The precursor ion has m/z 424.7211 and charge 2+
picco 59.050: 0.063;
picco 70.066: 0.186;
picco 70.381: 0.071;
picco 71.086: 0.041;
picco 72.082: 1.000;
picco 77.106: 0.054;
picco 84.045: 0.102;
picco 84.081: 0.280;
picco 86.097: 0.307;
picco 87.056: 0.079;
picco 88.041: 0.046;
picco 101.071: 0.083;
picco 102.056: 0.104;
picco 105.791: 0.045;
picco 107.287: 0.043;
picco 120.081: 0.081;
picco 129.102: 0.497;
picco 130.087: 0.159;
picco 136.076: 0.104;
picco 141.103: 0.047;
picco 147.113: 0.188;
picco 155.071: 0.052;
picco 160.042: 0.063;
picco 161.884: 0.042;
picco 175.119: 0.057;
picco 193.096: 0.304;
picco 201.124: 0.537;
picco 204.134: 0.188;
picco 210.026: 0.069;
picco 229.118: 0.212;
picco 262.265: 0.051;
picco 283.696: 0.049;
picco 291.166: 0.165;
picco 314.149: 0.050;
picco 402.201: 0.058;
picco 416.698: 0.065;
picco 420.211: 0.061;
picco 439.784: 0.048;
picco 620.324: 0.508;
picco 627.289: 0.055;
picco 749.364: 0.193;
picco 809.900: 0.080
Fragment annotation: Imm-V at 72.08, Imm-E-H2O at 84.05, Imm-K-NH3 at 84.08, Imm-L/I at 86.10, Imm-E at 102.06, y(1)-H2O at 129.10, y(1)-NH3 at 130.09, y(1) at 147.11, a(2) at 201.12, y(2) at 204.13, b(2) at 229.12, y(3) at 291.17, y(4)-H2O at 402.20, y(4) at 420.21, y(6) at 620.32, y(7) at 749.36
First choice: VESIESGK (0.99)
Modifications: none
Molecular formula: C35H61N9O15
Monoisotopic mass: 847.4287 Da
Precursor error: -1.3 ppm
Cleavages seen: 6 of 7
Measured neutral mass: 847.428 Da

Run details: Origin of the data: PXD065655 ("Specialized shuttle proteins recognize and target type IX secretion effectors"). Species: Flavobacterium johnsoniae. Sample details: strain: CJ1827 (streptomycin-resistant derivative of ATCC 17061); material: cell lysate; medium: Casitone Yeast Extract (CYE); extract: anti-GFP co-immunoprecipitation after DSSO cross-linking. Proteins were subjected to digestion with trypsin. Spectra from Q Exactive Plus. Note that fragments of known charge are reported as if singly charged.